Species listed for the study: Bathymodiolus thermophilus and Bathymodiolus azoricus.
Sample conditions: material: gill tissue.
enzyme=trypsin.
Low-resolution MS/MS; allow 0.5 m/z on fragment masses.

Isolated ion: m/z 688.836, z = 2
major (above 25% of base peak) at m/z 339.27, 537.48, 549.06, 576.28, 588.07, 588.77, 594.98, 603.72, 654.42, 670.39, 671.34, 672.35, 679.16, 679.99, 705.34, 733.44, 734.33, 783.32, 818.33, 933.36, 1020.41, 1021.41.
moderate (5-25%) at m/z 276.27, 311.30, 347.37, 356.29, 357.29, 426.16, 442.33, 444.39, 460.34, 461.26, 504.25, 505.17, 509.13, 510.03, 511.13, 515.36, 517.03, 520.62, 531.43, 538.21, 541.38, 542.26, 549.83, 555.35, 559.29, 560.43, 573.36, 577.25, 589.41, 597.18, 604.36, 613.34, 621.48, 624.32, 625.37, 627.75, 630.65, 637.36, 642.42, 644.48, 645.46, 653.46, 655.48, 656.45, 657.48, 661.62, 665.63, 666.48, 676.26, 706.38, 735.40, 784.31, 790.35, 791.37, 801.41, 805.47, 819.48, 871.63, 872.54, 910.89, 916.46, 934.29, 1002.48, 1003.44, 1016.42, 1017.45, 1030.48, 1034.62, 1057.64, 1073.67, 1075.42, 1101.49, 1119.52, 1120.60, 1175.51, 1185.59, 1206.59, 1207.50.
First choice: AVSVSDLEN(deam)NATR (fair); alternatively AVSVSDLENN(deam)ATR (speculative)
Observed mass: 1375.657 Da
Fragment annotation for the first candidate: 276.27 [y2]; 339.27 [b4-H2O]; 357.29 [b4]; 426.16 [b5-H2O]; 444.39 [b5]; 461.26 [y4]; 541.38 [b6-H2O]; 559.29 [b6]; 576.28 [y5]; 577.25 [y5 M+1]; 603.72 [y11++]; 653.46 [y12++]; 654.42 [b7-H2O]; 655.48 [b7-H2O M+1]; 679.99 [precursor-H2O++]; 705.34 [y6]; 706.38 [y6 M+1]; 783.32 [b8-H2O]; 784.31 [b8-H2O M+1]; 801.41 [b8]; 818.33 [y7]; 819.48 [y7 M+1]; 916.46 [b9]; 933.36 [y8]; 934.29 [y8 M+1]; 1002.48 [y9-H2O or a10]; 1003.44 [y9-NH3]; 1020.41 [y9]; 1021.41 [y9 M+1]; 1030.48 [b10]; 1101.49 [b11]; 1119.52 [y10]; 1120.60 [y10 M+1]; 1185.59 [b12-NH3]; 1206.59 [y11]; 1207.50 [y11 M+1]